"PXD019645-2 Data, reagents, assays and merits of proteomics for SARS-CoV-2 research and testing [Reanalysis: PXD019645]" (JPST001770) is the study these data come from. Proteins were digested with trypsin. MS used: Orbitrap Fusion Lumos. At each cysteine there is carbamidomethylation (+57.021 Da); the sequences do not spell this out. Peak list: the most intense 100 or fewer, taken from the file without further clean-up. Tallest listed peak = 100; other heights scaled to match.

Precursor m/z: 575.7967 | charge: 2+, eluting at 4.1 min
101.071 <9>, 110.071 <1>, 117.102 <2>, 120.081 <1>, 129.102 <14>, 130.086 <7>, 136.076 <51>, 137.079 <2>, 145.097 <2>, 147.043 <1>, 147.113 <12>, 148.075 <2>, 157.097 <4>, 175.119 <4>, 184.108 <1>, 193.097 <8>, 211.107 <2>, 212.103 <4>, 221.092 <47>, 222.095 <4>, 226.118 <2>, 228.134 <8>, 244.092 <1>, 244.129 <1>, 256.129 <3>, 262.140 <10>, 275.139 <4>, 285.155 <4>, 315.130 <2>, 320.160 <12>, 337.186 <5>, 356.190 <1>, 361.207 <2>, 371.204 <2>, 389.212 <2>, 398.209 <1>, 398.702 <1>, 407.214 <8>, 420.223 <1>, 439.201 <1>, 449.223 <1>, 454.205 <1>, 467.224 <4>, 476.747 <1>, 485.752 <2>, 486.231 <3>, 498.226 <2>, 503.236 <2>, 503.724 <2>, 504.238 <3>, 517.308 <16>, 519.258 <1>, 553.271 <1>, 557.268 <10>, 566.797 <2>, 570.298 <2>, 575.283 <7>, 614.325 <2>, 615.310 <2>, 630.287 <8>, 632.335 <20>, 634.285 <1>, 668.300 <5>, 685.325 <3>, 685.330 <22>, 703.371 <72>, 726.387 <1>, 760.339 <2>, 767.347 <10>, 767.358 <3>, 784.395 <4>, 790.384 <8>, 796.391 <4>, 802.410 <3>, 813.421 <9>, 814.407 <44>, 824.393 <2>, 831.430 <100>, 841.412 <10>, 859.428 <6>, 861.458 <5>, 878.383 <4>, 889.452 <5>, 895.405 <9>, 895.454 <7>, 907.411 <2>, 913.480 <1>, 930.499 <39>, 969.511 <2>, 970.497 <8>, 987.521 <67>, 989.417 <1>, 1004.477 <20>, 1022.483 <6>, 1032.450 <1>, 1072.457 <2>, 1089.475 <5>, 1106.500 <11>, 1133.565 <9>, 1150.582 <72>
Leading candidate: YGVQADRVDK
Chance of being right: 0.99
Alternatives: none close
Elemental formula: C49H79N15O17
Theoretical neutral mass: 1149.5778 Da
Intensity explained: 76%
Backbone bonds with an ion: 9 of 9
Residues whose order the peaks leave open: none
Ions assigned: 147.113 y1, 262.140 y2, 361.207 y3, 517.308 y4, 632.335 y5, 703.371 y6, 831.430 y7, 930.499 y8, 987.521 y9, 221.092 b2, 320.160 b3, 519.258 b5, 634.285 b6, 790.384 b7, 889.452 b8, 1004.477 b9, 129.102 y1-H2O, 130.086 y1-NH3, 244.129 y2-H2O, 614.325 y5-H2O, 615.310 y5-NH3, 813.421 y7-H2O, 814.407 y7-NH3, 407.214 y7-H2O^2, 913.480 y8-NH3, 969.511 y9-H2O, 970.497 y9-NH3, 485.752 y9-NH3^2, 193.097 a2, 861.458 a8, 1150.582 p, 157.097 int(GV), 228.134 int(VQ), 285.155 int(GVQ), 315.130 int(QAD), 356.190 int(GVQA), 371.204 int(DRV), 486.231 int(DRVD), 101.071 Q immonium, 136.076 Y immonium, 137.079 Y immonium isotope, 222.095 b2 isotope